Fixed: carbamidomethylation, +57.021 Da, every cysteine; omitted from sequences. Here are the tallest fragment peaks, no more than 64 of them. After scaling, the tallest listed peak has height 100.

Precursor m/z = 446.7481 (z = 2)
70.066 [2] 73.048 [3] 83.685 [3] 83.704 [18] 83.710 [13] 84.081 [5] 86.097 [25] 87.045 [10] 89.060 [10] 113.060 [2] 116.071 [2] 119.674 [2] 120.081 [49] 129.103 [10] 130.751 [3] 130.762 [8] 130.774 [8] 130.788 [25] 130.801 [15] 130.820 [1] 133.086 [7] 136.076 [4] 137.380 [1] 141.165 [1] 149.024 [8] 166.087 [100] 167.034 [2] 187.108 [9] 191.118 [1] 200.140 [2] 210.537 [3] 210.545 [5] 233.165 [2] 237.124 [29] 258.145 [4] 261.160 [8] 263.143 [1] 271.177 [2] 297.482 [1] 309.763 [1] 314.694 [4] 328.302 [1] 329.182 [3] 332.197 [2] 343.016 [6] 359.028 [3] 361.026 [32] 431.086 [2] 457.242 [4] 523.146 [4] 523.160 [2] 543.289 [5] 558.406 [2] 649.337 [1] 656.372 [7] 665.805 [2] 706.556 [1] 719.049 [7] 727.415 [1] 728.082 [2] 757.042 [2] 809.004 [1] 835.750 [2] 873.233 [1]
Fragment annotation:
166.087 y1 +F
237.124 y2 +A
200.140 b2 +AK
271.177 b3 +A
543.289 b6 +QSG
656.372 b7 +L
727.415 b8 +A
332.197 y3-H2O
191.118 b4-H2O^2
263.143 b6-H2O^2
258.145 internal SGL
329.182 internal SGLA
84.081 imm K-NH3
86.097 imm L/I
120.081 imm F
Assignment: AKAQSGLAF
How sure: 95%
Runners-up: none
Mods: none
Molecular formula: C40H65N11O12
Intensity explained: 47%
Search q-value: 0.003
Protein: Protein PRRC2C (PRRC2C, Q9Y520)
Protein's organism: Homo sapiens
Precursor neutral mass: 891.482 Da

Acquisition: Sample species: Homo sapiens. The study profiles MHC class I-presented peptides of human induced pluripotent stem cells to find pluripotency-associated peptides that could serve as shared tumor-specific antigens. Three iPSC lines were analysed either untreated or after interferon gamma treatment to raise MHC-I levels, each in two technical injections. Sample conditions: strain: Fibro-iPSC; material: cells; treatment: interferon gamma; dose: 40 ng/mL; time: 72 hours; extract: MHC class I immunoprecipitation (W6/32). Enzyme: none (no digestion step). MS/MS acquired on Q Exactive HF.